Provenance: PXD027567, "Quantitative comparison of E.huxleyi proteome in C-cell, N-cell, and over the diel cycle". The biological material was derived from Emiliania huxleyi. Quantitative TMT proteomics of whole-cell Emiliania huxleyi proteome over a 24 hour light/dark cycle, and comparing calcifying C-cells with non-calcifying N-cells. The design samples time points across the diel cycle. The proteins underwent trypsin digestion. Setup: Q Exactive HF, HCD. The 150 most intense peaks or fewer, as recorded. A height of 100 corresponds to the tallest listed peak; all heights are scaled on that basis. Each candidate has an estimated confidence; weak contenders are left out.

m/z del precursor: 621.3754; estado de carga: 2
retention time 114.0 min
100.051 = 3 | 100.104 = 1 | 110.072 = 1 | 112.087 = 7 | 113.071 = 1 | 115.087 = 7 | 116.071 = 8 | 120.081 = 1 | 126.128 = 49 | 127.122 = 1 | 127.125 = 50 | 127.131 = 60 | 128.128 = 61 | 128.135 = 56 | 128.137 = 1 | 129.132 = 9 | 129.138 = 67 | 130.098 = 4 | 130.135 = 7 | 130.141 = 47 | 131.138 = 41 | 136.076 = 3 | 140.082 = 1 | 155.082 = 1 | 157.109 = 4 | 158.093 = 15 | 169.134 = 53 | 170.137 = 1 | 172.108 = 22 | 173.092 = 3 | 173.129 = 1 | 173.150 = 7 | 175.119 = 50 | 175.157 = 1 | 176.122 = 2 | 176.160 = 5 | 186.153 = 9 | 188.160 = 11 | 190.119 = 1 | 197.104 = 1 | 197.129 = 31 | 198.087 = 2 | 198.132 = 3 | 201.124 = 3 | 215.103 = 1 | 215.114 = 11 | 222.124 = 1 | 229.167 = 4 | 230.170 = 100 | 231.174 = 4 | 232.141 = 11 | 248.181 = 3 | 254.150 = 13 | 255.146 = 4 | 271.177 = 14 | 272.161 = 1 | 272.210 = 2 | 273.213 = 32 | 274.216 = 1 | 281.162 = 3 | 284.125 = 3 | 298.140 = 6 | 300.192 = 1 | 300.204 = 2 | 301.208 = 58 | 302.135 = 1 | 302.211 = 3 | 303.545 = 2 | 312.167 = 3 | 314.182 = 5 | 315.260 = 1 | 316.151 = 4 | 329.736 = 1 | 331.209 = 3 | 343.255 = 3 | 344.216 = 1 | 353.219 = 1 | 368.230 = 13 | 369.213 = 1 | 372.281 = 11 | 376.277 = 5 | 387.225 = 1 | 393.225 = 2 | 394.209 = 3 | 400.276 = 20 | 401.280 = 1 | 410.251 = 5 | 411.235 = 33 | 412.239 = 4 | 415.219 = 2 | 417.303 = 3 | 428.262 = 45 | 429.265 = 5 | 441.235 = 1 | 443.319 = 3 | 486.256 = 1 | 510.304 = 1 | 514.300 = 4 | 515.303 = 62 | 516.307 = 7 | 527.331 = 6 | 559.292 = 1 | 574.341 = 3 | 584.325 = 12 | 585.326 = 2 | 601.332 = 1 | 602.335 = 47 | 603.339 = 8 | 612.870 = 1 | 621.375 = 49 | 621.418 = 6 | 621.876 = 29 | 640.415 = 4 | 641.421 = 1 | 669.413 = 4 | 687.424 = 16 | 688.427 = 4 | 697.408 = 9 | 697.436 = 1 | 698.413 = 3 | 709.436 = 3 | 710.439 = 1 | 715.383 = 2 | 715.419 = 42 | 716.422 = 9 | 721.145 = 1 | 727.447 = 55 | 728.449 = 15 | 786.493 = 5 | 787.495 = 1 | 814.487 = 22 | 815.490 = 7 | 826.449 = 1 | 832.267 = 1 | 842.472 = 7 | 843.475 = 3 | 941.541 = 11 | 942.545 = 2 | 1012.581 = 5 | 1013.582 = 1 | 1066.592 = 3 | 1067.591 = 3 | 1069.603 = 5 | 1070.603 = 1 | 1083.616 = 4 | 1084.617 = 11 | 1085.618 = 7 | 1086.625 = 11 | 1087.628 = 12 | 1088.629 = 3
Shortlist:
#1 (+229.16)-AVDSLVPVGR [very strong]
Formula: C52[13C]4H97N14[15N]O16; Monoisotopic mass: 1240.7342 Da; Neutral mass: 1240.736 Da
Peaks accounted for:
mz,ion
175.119,y1
232.141,y2
331.209,y3
428.262,y4
527.331,y5
640.415,y6
727.447,y7
842.472,y8
941.541,y9
301.208,b1
400.276,b2
515.303,b3
602.335,b4
715.419,b5
814.487,b6
157.109,y1-H2O
158.093,y1-NH3
215.114,y2-NH3
314.182,y3-NH3
410.251,y4-H2O
411.235,y4-NH3
510.304,y5-NH3
709.436,y7-H2O
584.325,b4-H2O
697.408,b5-H2O
273.213,a1
372.281,a2
574.341,a4
687.424,a5
786.493,a6
621.375,prec^2
169.134,int VP-CO
173.129,int SL-CO
197.129,int VP
201.124,int SL
215.103,int VD
254.150,int PVG
284.125,int VDS-H2O
298.140,int DSL-H2O
300.192,int SLV
302.135,int VDS
316.151,int DSL
353.219,int VPVG
415.219,int VDSL
112.087,R-NH3 immonium
230.170,cleaved tag
126.128,reporter
127.122,reporter
127.125,reporter
127.131,reporter
128.128,reporter
128.135,reporter
128.137,reporter
129.132,reporter
129.138,reporter
130.135,reporter
130.141,reporter
131.138,reporter
170.137,int VP-CO 13C
176.122,y1 13C
198.132,int VP 13C
231.174,cleaved tag 13C
274.216,a1 13C
302.211,b1 13C
401.280,b2 13C
412.239,y4-NH3 13C
429.265,y4 13C
516.307,b3 13C
585.326,b4-H2O 13C
603.339,b4 13C
621.876,prec^2 13C
641.421,y6 13C
688.427,a5 13C
698.413,b5-H2O 13C
710.439,y7-H2O 13C
716.422,b5 13C
728.449,y7 13C
787.495,a6 13C
815.490,b6 13C
843.475,y8 13C
942.545,y9 13C